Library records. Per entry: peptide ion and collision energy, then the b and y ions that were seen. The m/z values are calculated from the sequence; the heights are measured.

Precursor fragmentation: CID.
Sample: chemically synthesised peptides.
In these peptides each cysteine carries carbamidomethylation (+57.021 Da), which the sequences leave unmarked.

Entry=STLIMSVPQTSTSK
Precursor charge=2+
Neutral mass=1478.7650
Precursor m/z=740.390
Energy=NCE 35
 ProductMz  abundance assignment
================================
   234.145       0.01         y2
   302.171       0.04         b3
   335.193       0.02         y3
   374.695       0.01       y7²⁺
   415.255       0.10         b4
   422.225       0.04         y4
   424.230       0.01       y8²⁺
   523.272       0.06         y5
   533.266       0.01      y10²⁺
   546.296       0.11         b5
   589.808       0.03      y11²⁺
   633.328       0.08         b6
   646.350       0.04      y12²⁺
   651.331       0.02         y6
   732.396       0.06         b7
   748.384       1.00         y7
   829.449       0.01         b8
   847.452       0.19         y8
   934.484       0.38         y9
   957.507       0.02         b9
  1058.555       0.02        b10
  1065.525       0.33        y10
  1145.587       0.01        b11
  1178.609       0.07        y11
  1246.635       0.02        b12
  1291.693       0.01        y12
  1333.667       0.01        b13

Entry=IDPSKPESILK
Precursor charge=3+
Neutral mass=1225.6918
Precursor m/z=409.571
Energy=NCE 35
 ProductMz  abundance assignment
================================
   147.113       0.01         y1
   187.144       0.01       y3²⁺
   229.118       1.00         b2
   260.197       0.01         y2
   271.153       0.01       b5²⁺
   295.181       0.01       y5²⁺
   326.171       0.01         b3
   343.708       0.01       y6²⁺
   373.281       0.01         y3
   384.200       0.01       b7²⁺
   413.203       0.01         b4
   451.271       0.03       y8²⁺
   460.313       0.01         y4
   484.258       0.01       b9²⁺
   499.798       0.12       y9²⁺
   541.298       0.01         b5
   557.311       0.24      y10²⁺
   589.356       0.01         y5
   686.408       0.03         y6
   814.503       0.01         y7
   854.425       0.01         b8
   901.535       0.01         y8
   967.509       0.01         b9

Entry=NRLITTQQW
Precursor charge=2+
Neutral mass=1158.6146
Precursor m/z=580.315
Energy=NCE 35
 ProductMz  abundance assignment
================================
   205.097       0.11         y1
   249.163       0.01       b4²⁺
   271.151       0.07         b2
   299.687       0.01       b5²⁺
   333.156       0.14         y2
   350.211       0.01       b6²⁺
   384.235       0.05         b3
   414.240       0.02       b7²⁺
   461.214       0.11         y3
   478.270       0.19       b8²⁺
   497.319       1.00         b4
   523.293       0.01       y8²⁺
   562.262       0.38         y4
   598.367       0.24         b5
   663.310       0.65         y5
   699.415       0.17         b6
   776.394       0.04         y6
   827.473       0.30         b7
   889.478       0.09         y7
   955.532       0.36         b8
  1045.579       0.01         y8

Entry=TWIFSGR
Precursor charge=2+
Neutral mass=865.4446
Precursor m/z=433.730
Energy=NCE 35
 ProductMz  abundance assignment
================================
   175.119       0.01         y1
   232.140       0.02         y2
   288.134       0.72         b2
   290.166       0.01       y5²⁺
   319.172       0.08         y3
   383.206       0.02       y6²⁺
   401.218       0.21         b3
   466.241       0.40         y4
   548.287       0.04         b4
   579.325       1.00         y5
   635.319       0.01         b5
   692.340       0.01         b6
   765.404       0.01         y6

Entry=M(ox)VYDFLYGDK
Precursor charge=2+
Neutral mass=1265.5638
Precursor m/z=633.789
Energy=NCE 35
 ProductMz  abundance assignment
================================
   247.111       0.11         b2
   262.140       0.02         y2
   298.158       0.01       y5²⁺
   319.161       0.11         y3
   410.174       0.20         b3
   429.206       0.03       y7²⁺
   482.225       0.19         y4
   510.737       0.03       y8²⁺
   525.201       0.06         b4
   560.271       0.05       y9²⁺
   595.309       0.13         y5
   672.270       0.05         b5
   742.377       0.19         y6
   785.354       0.09         b6
   857.404       0.36         y7
   948.417       0.10         b7
  1005.439       0.02         b8
  1020.467       1.00         y8
  1119.536       0.08         y9
  1120.466       0.06         b9

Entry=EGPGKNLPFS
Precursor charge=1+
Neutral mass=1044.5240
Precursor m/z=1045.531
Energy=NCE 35
 ProductMz  abundance assignment
================================
   341.146       0.01         b4
   350.171       0.03         y3
   463.255       0.02         y4
   469.241       0.04         b5
   577.298       0.01         y5
   583.283       0.04         b6
   696.367       1.00         b7
   705.393       0.03         y6
   762.414       0.03         y7
   793.420       0.04         b8
   859.467       0.33         y8
   916.489       0.43         y9
   940.489       0.34         b9

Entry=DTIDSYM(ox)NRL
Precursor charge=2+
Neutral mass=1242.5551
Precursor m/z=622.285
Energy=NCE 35
 ProductMz  abundance assignment
================================
   217.082       0.09         b2
   288.203       0.05         y2
   330.166       0.07         b3
   356.676       0.01       y5²⁺
   400.192       0.01       y6²⁺
   402.246       0.21         y3
   445.193       0.24         b4
   457.705       0.02       y7²⁺
   514.247       0.81       y8²⁺
   532.225       0.15         b5
   549.281       0.30         y4
   556.737       0.90       b9²⁺
   564.771       0.07       y9²⁺
   695.288       0.06         b6
   712.345       0.33         y5
   799.377       0.50         y6
   842.324       0.08         b7
   914.404       1.00         y7
   956.367       0.03         b8
  1027.488       0.12         y8
  1112.468       0.02         b9

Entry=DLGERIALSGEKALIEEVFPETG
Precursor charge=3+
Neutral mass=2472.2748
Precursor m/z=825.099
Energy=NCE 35
 ProductMz  abundance assignment
================================
   286.140       0.01         b3
   286.145       0.01       b5²⁺
   306.130       0.01         y3
   378.206       0.01       b7²⁺
   403.182       0.12         y4
   415.182       0.01         b4
   478.264       0.01       b9²⁺
   550.251       0.10         y5
   571.283       0.01         b5
   571.296       0.01      b11²⁺
   635.344       0.01      b12²⁺
   649.319       0.02         y6
   670.862       0.01      b13²⁺
   684.367       0.01         b6
   727.404       0.04      b14²⁺
   731.377       0.01      y13²⁺
   755.405       0.01         b7
   759.888       0.01      y14²⁺
   778.362       0.02         y7
   783.946       0.13      b15²⁺
   803.404       0.01      y15²⁺
   848.467       0.05      b16²⁺
   868.489       0.03         b8
   907.404       0.05         y8
   912.989       0.04      b17²⁺
   952.007       0.01      y18²⁺
   955.521       0.01         b9
   962.523       0.32      b18²⁺
  1012.542       0.01        b10
  1020.488       0.02         y9
  1030.057       0.01      y19²⁺
  1036.057       1.00      b19²⁺
  1084.583       0.01      b20²⁺
  1094.578       0.01      y20²⁺
  1123.089       0.01      y21²⁺
  1133.573       0.01        y10
  1141.585       0.01        b11
  1149.105       0.09      b21²⁺
  1179.631       0.01      y22²⁺
  1199.629       0.01      b22²⁺
  1204.610       0.01        y11
  1269.680       0.01        b12
  1332.705       0.01        y12
  1340.717       0.01        b13
  1453.801       0.01        b14
  1461.747       0.01        y13
  1518.769       0.01        y14
  1605.801       0.01        y15
  1718.885       0.01        y16

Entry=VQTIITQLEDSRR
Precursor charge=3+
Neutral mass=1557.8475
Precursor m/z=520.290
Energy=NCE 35
 ProductMz  abundance assignment
================================
   166.114       0.01       y2²⁺
   175.119       0.01         y1
   209.630       0.01       y3²⁺
   228.134       0.17         b2
   267.143       0.01       y4²⁺
   329.182       0.03         b3
   331.220       0.01         y2
   388.206       0.01       y6²⁺
   418.252       0.01         y3
   442.266       0.01         b4
   452.236       0.01       y7²⁺
   502.760       0.21       y8²⁺
   533.279       0.01         y4
   555.350       0.01         b5
   559.302       0.12       y9²⁺
   615.844       0.13      y10²⁺
   656.398       0.01         b6
   662.322       0.01         y5
   666.367       1.00      y11²⁺
   692.875       0.01      b12²⁺
   730.397       0.11      y12²⁺
   775.406       0.01         y6
   784.456       0.01         b7
   897.540       0.01         b8
   903.464       0.01         y7
  1026.583       0.01         b9
  1141.610       0.01        b10

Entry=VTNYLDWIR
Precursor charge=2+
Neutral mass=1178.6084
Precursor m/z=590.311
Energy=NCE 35
 ProductMz  abundance assignment
================================
   175.119       0.06         y1
   201.123       0.14         b2
   288.203       0.15         y2
   295.158       0.01       y4²⁺
   315.166       0.10         b3
   433.232       0.03       y6²⁺
   474.282       0.66         y3
   478.230       0.31         b4
   490.253       0.29       y7²⁺
   540.777       0.25       y8²⁺
   702.393       1.00         y5
   706.341       0.14         b6
   865.457       0.42         y6
   892.420       0.07         b7
   979.500       0.97         y7
  1005.504       0.11         b8
  1080.547       0.10         y8

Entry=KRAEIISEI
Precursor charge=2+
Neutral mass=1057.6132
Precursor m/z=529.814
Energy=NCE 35
 ProductMz  abundance assignment
================================
   243.145       0.17       b4²⁺
   261.145       0.03         y2
   285.203       0.03         b2
   299.687       0.01       b5²⁺
   348.177       0.13         y3
   356.229       0.07       b6²⁺
   356.240       0.07         b3
   399.745       0.07       b7²⁺
   461.261       0.05         y4
   464.267       1.00       b8²⁺
   485.283       0.08         b4
   574.345       0.01         y5
   598.367       0.20         b5
   703.387       0.01         y6
   711.451       0.76         b6
   774.424       0.01         y7
   798.483       0.19         b7
   927.526       0.14         b8
   930.525       0.02         y8